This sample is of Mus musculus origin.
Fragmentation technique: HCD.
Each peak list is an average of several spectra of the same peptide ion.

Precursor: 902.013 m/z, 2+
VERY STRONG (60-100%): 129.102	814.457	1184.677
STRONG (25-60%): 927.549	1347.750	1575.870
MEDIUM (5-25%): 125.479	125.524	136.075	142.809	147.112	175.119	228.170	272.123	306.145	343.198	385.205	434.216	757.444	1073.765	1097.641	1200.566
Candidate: VKDLYSGLIGPLIVC[Carbamidomethyl]R - very strong, 99%
Formula: C82H139N21O22S | Calculated monoisotopic mass: 1802.0124 Da | Organism: Mus musculus | Order not shown by the fragments: V1-K2, G7-L8, P11-I13, V14-C15
Fragment annotation: 136.075 = immonium Y, 175.119 = y1, 228.170 = b2, 343.198 = b3, 434.216 = y3, 757.444 = y6, 814.457 = y7, 927.549 = y8, 1097.641 = y10, 1184.677 = y11, 1347.750 = y12, 1575.870 = y14